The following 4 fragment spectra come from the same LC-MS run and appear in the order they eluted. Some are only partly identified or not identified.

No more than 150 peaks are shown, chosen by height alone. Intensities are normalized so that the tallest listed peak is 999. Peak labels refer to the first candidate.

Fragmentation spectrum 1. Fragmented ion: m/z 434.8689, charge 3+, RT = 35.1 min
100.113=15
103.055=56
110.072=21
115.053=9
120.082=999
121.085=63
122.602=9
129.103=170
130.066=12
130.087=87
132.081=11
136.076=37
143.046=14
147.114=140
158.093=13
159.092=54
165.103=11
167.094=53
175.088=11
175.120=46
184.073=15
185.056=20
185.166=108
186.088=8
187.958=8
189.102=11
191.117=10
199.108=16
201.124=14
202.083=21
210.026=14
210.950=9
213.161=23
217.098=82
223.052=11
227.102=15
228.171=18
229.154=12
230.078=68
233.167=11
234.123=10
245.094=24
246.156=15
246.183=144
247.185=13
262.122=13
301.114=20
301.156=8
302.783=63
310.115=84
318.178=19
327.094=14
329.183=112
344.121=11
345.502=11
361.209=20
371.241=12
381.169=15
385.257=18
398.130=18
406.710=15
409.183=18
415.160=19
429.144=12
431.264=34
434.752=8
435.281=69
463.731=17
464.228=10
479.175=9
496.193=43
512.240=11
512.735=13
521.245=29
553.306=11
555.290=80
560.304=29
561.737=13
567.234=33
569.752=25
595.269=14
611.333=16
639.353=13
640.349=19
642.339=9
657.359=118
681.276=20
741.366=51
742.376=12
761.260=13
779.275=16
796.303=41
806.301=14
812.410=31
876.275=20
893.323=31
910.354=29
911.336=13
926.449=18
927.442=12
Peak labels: 147.114 [y_1+], 246.183 [y_2+], 361.209 [y_3+], 555.290 [y_4+], 741.366 [y_5+], 812.410 [y_6+], 406.710 [y_6++], 926.449 [y_7+], 463.731 [y_7++], 521.245 [y_8++], 262.122 [b_2+], 129.103 [y_1-H2O+], 130.087 [y_1-NH3+], 228.171 [y_2-H2O+], 229.154 [y_2-NH3+], 512.240 [y_8-H2O++], 512.735 [y_8-NH3++], 569.752 [y_9-NH3++], 245.094 [b_2-NH3+], 234.123 [a_2+], 158.093 [internal NA-CO], 186.088 [internal NA], 202.083 [internal ND-CO], 230.078 [internal ND], 301.114 [internal DNA], 310.115 [internal H(cam)D], 344.121 [internal NDN], 381.169 [internal WH(cam)], 409.183 [internal H(cam)DV], 415.160 [internal NDNA], 496.193 [internal WH(cam)D], 567.234 [internal AWH(cam)D], 595.269 [internal WH(cam)DV], 110.072 [immonium H], 120.082 [immonium F], 159.092 [immonium W], 121.085 [immonium F iso1], 247.185 [y_2+ iso1]
Best match: FNDNAWH(cam)DVK [75%] / something else [25%]

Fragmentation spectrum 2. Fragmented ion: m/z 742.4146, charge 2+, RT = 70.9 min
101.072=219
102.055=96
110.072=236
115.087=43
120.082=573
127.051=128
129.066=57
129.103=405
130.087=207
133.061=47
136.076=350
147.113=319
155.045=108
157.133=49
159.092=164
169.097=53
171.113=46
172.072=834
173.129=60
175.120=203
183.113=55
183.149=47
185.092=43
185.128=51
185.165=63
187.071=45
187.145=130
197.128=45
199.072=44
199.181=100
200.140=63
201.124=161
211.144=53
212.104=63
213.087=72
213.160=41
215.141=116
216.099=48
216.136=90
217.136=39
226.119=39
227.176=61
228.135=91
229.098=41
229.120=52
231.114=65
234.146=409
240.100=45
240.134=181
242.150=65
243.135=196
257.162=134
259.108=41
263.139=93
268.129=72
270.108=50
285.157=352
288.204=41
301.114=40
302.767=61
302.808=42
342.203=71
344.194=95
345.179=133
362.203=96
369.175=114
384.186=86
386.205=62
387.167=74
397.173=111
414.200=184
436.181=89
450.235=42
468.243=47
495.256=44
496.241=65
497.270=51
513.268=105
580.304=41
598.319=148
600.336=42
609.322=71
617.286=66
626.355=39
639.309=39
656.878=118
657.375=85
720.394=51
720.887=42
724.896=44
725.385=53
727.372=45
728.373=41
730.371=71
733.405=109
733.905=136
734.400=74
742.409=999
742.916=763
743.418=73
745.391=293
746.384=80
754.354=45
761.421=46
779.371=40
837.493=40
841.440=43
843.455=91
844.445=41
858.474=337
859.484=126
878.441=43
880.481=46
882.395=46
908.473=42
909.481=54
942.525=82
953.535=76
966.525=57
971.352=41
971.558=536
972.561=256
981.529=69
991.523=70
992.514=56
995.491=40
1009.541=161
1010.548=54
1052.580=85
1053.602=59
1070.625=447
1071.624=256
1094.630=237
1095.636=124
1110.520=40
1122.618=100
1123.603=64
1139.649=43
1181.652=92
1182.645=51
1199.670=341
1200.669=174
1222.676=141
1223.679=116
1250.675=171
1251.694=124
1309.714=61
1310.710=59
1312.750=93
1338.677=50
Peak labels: none made
Best match: unidentified

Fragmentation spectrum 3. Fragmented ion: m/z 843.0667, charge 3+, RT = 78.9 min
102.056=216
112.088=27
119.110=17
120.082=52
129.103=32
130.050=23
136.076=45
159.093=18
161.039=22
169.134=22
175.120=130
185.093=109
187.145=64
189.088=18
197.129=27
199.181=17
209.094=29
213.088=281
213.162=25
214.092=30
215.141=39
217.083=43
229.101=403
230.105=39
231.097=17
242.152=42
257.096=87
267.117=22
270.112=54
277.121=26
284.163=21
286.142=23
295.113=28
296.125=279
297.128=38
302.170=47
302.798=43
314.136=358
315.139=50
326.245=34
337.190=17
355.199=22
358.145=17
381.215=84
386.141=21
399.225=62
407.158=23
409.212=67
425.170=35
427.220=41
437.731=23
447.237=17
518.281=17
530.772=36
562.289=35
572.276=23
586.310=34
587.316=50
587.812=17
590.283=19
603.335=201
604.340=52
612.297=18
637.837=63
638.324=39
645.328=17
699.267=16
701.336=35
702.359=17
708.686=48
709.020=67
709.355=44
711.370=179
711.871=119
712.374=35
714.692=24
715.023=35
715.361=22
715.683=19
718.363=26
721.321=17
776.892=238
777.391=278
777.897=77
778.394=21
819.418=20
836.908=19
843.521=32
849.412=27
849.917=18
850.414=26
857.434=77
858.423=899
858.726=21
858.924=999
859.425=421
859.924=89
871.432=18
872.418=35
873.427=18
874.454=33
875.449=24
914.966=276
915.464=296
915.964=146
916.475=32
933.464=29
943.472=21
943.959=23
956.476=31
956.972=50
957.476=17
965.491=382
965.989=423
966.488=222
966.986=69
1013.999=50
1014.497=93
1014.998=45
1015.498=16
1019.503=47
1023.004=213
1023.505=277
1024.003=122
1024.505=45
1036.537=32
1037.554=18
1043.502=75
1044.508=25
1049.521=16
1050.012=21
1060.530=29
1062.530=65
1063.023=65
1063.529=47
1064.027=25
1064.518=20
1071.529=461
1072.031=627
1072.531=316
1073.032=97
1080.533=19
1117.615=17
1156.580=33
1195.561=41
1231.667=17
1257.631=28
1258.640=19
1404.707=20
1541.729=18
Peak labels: 175.120 [y_1+], 603.335 [y_5+], 302.170 [y_5++], 718.363 [y_6+], 874.454 [y_8+], 437.731 [y_8++], 1060.530 [y_9+], 530.772 [y_9++], 587.316 [y_10++], 637.837 [y_11++], 711.370 [y_12++], 776.892 [y_13++], 858.423 [y_14++], 914.966 [y_15++], 965.491 [y_16++], 1023.004 [y_17++], 1071.529 [y_18++], 714.692 [y_18+++], 257.096 [b_2+], 386.141 [b_3+], 699.267 [b_6+], 586.310 [y_5-NH3+], 701.336 [y_6-NH3+], 857.434 [y_8-NH3+], 1043.502 [y_9-NH3+], 1257.631 [y_11-NH3+], 1404.707 [y_12-NH3+], 702.359 [y_12-H2O++], 849.412 [y_14-H2O++], 956.972 [y_16-NH3++], 1013.999 [y_17-H2O++], 1014.497 [y_17-NH3++], 1062.530 [y_18-H2O++], 229.101 [a_2+], 358.145 [a_3+], 185.093 [internal PD-CO], 187.145 [internal TI-CO], 189.088 [internal DT-CO], 197.129 [internal TI-H2O], 213.088 [internal PD], 215.141 [internal TI], 217.083 [internal DT], 267.117 [internal YM-CO], 295.113 [internal YM], 296.125 [internal PDT-H2O], 314.136 [internal PDT], 427.220 [internal PDTI], 590.283 [internal PDTIY], 102.056 [immonium E], 112.088 [immonium R-NH3], 120.082 [immonium F], 136.076 [immonium Y], 159.093 [immonium W], 214.092 [internal PD iso1], 230.105 [a_2+ iso1], 297.128 [internal PDT-H2O iso1], 315.139 [internal PDT iso1], 604.340 [y_5+ iso1], 711.871 [y_12++ iso1], 712.374 [y_12++ iso2], 715.023 [y_18+++ iso1], 715.361 [y_18+++ iso2], 777.391 [y_13++ iso1], 777.897 [y_13++ iso2], 778.394 [y_13++ iso3], 849.917 [y_14-H2O++ iso1], 850.414 [y_14-H2O++ iso2], 858.924 [y_14++ iso1], 859.425 [y_14++ iso2], 859.924 [y_14++ iso3], 875.449 [y_8+ iso1], 915.464 [y_15++ iso1], 915.964 [y_15++ iso2], 957.476 [y_16-NH3++ iso1], 965.989 [y_16++ iso1], 966.488 [y_16++ iso2], 966.986 [y_16++ iso3], 1014.998 [y_17-NH3++ iso1], 1015.498 [y_17-NH3++ iso2], 1023.505 [y_17++ iso1], 1024.003 [y_17++ iso2], 1024.505 [y_17++ iso3], 1044.508 [y_9-NH3+ iso1], 1063.023 [y_18-H2O++ iso1], 1063.529 [y_18-H2O++ iso2], 1064.027 [y_18-H2O++ iso3], 1072.031 [y_18++ iso1], 1072.531 [y_18++ iso2], 1073.032 [y_18++ iso3], 1258.640 [y_11-NH3+ iso1]
Best match: C(pyrocam)LEPDTIYMFTLWGVDNTGRR [75%] / something else [25%]

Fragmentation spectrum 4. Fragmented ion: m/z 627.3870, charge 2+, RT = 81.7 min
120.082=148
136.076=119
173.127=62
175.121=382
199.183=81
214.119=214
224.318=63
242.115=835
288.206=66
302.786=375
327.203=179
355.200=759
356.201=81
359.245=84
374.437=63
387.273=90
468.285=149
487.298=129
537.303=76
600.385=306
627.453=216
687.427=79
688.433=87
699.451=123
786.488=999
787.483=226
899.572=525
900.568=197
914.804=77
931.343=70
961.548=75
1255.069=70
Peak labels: 175.121 [y_1+], 288.206 [y_2+], 359.245 [y_3+], 487.298 [y_4+], 600.385 [y_5+], 699.451 [y_6+], 786.488 [y_7+], 899.572 [y_8+], 242.115 [b_2+], 355.200 [b_3+], 468.285 [b_4+], 537.303 [b_5-H2O+], 214.119 [a_2+], 327.203 [a_3+], 356.201 [b_3+ iso1], 900.568 [y_8+ iso1]
Best match: (fo)-NVLISVLQAIR [90%]
PTMs: formylation on the N-terminus
Precursor mass error: +7.3 ppm
Matched intensity: 73%
Backbone bonds with an ion: 9 of 10

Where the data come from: Species in the dataset: Mus musculus and Rattus norvegicus. Digestion: trypsin. How were the ions fragmented? By HCD.